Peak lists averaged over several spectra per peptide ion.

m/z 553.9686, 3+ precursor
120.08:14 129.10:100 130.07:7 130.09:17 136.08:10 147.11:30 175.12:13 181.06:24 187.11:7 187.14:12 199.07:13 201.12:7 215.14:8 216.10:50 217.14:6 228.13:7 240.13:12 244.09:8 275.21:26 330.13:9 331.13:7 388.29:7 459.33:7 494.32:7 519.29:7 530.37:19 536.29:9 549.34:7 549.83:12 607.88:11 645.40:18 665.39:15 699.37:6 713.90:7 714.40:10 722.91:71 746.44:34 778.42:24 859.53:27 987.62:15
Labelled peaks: 129.10 [y1-H2O] | 722.91 [y13 2+] | 216.10 [b2] | 746.44 [y7] | 147.11 [y1] | 859.53 [y8] | 275.21 [y2] | 778.42 [y14-NH3 2+] | 530.37 [y5] | 645.40 [y6] | 130.09 [y1-NH3] | 987.62 [y9] | 665.39 [y12 2+] | 199.07 [b2-NH3] | 549.83 [y10-NH3 2+] | 187.14 [LT-CO internal] | 607.88 [y11 2+] | 714.40 [y13-NH3 2+] | 330.13 [DDV internal] | 244.09 [QD internal] | 215.14 [LT internal] | 459.33 [y4] | 549.34 [y10-H2O 2+] | 713.90 [y13-H2O 2+] | 228.13 [VQ internal] | 388.29 [y3] | 331.13 [b3] | 494.32 [y9 2+]
Rank 1: SQDDVQKLTDAAIKK
Est. probability: 99%
Modified residues: none; Formula: C70H122N20O26; Share of listed intensity explained: 83%; Bond coverage: 12 of 14; Protein's organism: Escherichia coli; Order taken from the database: S1-Q2, V5-Q6

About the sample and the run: Species sampled: Escherichia coli. Fragmentation mode: HCD.